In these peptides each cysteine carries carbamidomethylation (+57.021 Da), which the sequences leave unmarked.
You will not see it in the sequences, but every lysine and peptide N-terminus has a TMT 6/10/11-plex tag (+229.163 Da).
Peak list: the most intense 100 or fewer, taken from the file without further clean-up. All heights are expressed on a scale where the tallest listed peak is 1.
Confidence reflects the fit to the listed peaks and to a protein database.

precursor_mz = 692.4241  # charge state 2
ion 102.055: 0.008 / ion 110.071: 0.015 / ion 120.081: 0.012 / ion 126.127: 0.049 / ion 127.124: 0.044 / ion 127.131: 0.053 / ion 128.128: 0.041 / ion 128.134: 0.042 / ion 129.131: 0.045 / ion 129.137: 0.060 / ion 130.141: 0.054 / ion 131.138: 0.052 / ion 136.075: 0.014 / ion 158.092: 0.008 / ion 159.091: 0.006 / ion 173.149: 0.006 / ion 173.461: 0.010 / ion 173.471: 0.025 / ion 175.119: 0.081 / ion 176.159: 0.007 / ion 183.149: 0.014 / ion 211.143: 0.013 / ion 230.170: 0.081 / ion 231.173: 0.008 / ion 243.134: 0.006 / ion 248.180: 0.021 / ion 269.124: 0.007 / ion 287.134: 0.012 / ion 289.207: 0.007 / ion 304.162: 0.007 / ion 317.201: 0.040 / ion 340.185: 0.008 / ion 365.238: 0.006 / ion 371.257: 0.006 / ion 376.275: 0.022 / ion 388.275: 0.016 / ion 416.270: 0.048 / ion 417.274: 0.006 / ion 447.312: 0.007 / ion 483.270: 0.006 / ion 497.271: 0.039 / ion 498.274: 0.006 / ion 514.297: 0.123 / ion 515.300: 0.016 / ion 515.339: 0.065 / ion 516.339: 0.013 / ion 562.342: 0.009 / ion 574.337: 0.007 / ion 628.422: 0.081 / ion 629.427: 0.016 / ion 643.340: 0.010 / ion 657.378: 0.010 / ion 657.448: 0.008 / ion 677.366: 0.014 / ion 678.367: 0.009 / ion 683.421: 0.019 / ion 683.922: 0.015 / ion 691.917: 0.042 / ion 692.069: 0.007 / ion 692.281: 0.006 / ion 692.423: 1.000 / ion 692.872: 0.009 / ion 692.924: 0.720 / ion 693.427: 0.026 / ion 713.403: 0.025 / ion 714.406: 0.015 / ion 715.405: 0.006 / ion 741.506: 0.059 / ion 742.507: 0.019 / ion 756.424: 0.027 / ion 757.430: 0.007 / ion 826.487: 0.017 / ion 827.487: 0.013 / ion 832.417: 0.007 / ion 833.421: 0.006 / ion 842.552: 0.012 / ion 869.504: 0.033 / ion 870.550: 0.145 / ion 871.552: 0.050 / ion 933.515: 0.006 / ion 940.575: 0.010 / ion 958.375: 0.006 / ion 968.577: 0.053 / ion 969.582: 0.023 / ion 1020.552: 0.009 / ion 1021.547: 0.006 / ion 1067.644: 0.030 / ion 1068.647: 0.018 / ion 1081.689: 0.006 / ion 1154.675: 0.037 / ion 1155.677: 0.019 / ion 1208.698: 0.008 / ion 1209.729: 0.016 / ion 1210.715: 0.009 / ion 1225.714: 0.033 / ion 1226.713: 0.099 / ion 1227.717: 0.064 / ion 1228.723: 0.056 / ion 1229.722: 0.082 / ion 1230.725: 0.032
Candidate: SVVILEPLER - firm
Modifications: only the fixed ones | Mass error: +0.0 ppm | Cleavages seen: 8 of 9 | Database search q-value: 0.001 | Protein match: Small nuclear ribonucleoprotein G (CTHT_0074540, G0SI53) | Residues: 65-74 | Organism: Chaetomium thermophilum | Neutral mass: 1382.834 Da | Specificity: one end was not made by the enzyme | Residues the ladder does not order: P7-L8
Assigned peaks: 175.119 = y1, 304.162 = y2, 514.297 = y4, 643.340 = y5, 756.424 = y6, 869.504 = y7, 968.577 = y8, 1067.644 = y9, 317.201 = b1, 416.270 = b2, 515.339 = b3, 628.422 = b4, 741.506 = b5, 870.550 = b6, 1209.729 = b9, 158.092 = y1-NH3, 287.134 = y2-NH3, 497.271 = y4-NH3, 289.207 = a1, 388.275 = a2, 842.552 = a6, 683.421 = precursor-H2O²⁺, 692.423 = precursor²⁺, 183.149 = internal PL-CO, 211.143 = internal PL, 243.134 = internal LE, 340.185 = internal LEP, 102.055 = imm(E), 230.170 = intact tag, 126.127 = tag reporter, 127.124 = tag reporter, 127.131 = tag reporter, 128.128 = tag reporter, 128.134 = tag reporter, 129.131 = tag reporter, 129.137 = tag reporter, 130.141 = tag reporter, 131.138 = tag reporter, 231.173 = intact tag 13C, 417.274 = b2 13C, 498.274 = y4-NH3 13C, 515.300 = y4 13C, 516.339 = b3 13C, 629.427 = b4 13C, 683.922 = precursor-H2O²⁺ 13C, 692.924 = precursor²⁺ 13C, 693.427 = precursor²⁺ 13C2, 742.507 = b5 13C, 757.430 = y6 13C, 871.552 = b6 13C, 969.582 = y8 13C, 1068.647 = y9 13C

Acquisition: Organism(s): Thermochaetoides thermophila. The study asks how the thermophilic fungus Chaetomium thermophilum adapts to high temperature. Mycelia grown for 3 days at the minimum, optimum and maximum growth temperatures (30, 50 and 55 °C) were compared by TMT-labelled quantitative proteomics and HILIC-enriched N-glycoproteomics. Conditions of this sample: strain: CGMCC 3.17990; material: mycelium; medium: CCM medium; time: 3 days growth; temperature: 30, 50 and 55 °C mixed in one TMT set; fraction: 1. The proteins underwent trypsin digestion. Peptides were fragmented with HCD and the spectra were recorded on Q Exactive Plus.